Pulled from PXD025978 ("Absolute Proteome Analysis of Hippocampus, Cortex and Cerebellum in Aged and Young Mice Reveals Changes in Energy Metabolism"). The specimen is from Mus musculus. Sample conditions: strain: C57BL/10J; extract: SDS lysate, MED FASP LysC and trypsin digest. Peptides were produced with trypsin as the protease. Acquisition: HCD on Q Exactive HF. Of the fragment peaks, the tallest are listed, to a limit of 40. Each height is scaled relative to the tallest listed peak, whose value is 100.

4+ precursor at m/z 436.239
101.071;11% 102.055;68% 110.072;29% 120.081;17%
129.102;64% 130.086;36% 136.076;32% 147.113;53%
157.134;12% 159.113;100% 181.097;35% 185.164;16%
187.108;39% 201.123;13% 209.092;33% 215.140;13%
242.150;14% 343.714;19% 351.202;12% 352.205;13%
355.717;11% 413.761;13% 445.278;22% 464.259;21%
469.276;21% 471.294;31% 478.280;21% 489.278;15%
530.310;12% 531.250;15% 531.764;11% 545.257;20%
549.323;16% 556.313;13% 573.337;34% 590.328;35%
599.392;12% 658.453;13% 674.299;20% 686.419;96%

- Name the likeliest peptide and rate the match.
  KAESEELEVQKPQVK [confident]

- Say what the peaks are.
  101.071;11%[Imm-Q] 102.055;68%[Imm-E] 110.072;29%[unknown] 120.081;17%[unknown]
129.102;64%[y1-H2O] 130.086;36%[y1-NH3] 136.076;32%[unknown] 147.113;53%[y1]
157.134;12%[unknown] 159.113;100%[unknown] 181.097;35%[unknown] 185.164;16%[unknown]
187.108;39%[unknown] 201.123;13%[unknown] 209.092;33%[unknown] 215.140;13%[unknown]
242.150;14%[unknown] 343.714;19%[unknown] 351.202;12%[unknown] 352.205;13%[unknown]
355.717;11%[y6-NH3^2] 413.761;13%[y7^2] 445.278;22%[unknown] 464.259;21%[unknown]
469.276;21%[y8-H2O^2] 471.294;31%[y4] 478.280;21%[y8^2] 489.278;15%[unknown]
530.310;12%[unknown] 531.250;15%[unknown] 531.764;11%[unknown] 545.257;20%[b5]
549.323;16%[unknown] 556.313;13%[unknown] 573.337;34%[unknown] 590.328;35%[unknown]
599.392;12%[y5] 658.453;13%[unknown] 674.299;20%[b6] 686.419;96%[unknown]

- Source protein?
  SRC kinase signaling inhibitor 1 (Srcin1, Q9QWI6), residues 1107 to 1121.

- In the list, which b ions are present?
  b5 and b6.